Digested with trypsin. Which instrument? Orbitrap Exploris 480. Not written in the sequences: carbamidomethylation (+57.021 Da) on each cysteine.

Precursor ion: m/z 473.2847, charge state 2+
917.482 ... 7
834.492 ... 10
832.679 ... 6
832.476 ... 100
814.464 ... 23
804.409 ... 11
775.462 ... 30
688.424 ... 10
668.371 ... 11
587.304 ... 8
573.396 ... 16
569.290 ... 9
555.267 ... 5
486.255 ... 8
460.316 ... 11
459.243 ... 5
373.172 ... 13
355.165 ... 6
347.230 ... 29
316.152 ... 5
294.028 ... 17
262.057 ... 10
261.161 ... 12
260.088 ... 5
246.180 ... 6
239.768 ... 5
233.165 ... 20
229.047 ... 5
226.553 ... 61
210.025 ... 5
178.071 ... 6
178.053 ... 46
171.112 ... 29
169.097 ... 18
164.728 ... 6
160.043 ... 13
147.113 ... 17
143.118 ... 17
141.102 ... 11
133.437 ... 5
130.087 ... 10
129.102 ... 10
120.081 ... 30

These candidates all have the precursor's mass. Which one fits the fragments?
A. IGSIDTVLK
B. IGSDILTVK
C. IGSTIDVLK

Chosen: B (IGSDILTVK). Matched b and y fragment ions: 8 for A, 11 for B and 6 for C.

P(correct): 99%
Explained peaks:
147.113: y1
246.180: y2
347.230: y3
460.316: y4
573.396: y5
688.424: y6
775.462: y7
832.476: y8
171.112: b2
373.172: b4
486.255: b5
129.102: y1-H2O
130.087: y1-NH3
814.464: y8-H2O
355.165: b4-H2O
143.118: a2
260.088: internal GSD
316.152: internal SDI